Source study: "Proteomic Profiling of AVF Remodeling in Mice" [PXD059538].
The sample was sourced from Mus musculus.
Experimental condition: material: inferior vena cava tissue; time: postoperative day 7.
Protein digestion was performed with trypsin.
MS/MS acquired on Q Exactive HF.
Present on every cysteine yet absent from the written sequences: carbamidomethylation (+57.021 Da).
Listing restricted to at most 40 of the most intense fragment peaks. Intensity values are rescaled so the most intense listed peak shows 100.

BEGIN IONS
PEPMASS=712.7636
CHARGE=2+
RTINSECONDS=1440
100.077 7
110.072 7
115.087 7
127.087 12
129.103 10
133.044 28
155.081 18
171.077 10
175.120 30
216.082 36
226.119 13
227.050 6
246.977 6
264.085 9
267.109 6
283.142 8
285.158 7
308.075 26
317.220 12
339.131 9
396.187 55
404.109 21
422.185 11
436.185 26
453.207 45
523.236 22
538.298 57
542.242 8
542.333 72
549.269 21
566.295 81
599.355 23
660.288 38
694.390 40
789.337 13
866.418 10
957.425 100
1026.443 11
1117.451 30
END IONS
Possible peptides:
1. CM(+15.99)CPAEHTSCR	very high
Elemental formula: C52H85N19O20S4
Calculated monoisotopic mass: 1423.5101 Da
Explained intensity: 34%
Bond coverage: 7 of 10
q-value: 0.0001
Source protein: Fibulin-5 (Fbln5, Q9WVH9)
Position in protein: 332-342
Taxon: Mus musculus
Annotated peaks: {"y1": 175.120, "y3": 422.185, "y4": 523.236, "y5": 660.288, "y6": 789.337, "y8": 957.425, "y9": 1117.451, "b2": 308.075, "b3-CH4SO": 404.109, "a1": 133.044, "imm(H)": 110.072}